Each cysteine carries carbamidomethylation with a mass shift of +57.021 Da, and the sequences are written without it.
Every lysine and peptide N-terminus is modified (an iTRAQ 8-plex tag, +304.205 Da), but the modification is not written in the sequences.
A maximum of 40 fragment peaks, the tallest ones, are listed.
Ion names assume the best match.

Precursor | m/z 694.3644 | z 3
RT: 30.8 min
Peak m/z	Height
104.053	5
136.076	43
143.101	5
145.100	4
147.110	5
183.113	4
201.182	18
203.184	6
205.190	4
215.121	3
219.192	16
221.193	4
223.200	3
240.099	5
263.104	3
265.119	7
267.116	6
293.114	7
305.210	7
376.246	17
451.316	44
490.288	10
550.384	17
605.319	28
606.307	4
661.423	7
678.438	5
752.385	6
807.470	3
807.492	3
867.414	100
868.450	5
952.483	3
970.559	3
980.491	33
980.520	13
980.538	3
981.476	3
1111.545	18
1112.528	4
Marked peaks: b5 at 867.41 | y1 at 451.32 | Imm-Y at 136.08 | b6 at 980.49 | b3 at 605.32 | b7 at 1111.55 | y2 at 550.38 | b1 at 376.25 | b2 at 490.29 | whole tag at 305.21 | y3-NH3 at 661.42 | internal-YE at 293.11 | internal-YE-CO at 265.12 | b4 at 752.39 | Imm-M at 104.05 | y3 at 678.44 | internal-DF at 263.10 | y4 at 807.49 | y5 at 970.56
Plausible peptides: {"ANDFDLMYEQVK": 0.99}
Modifications: only the fixed ones | Precursor error: -2.2 ppm | Intensity explained: 75% | Cleavages seen: 11 of 11 | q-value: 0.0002 | From protein: Phosphoribulokinase (Ahy_Scaffold1g107368, A0A444WVJ5) | Observed mass: 2080.071 Da | Residues the ladder does not order: none

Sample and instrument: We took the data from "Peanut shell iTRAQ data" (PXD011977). Organism: Arachis hypogaea. Conditions of this sample: run type: fraction series; material: shell; extract: high-pH reversed-phase peptide fraction; itraq channels: mixed treatment conditions. Enzyme used for proteolysis: trypsin. The mass spectrometer used for acquisition was TripleTOF 5600.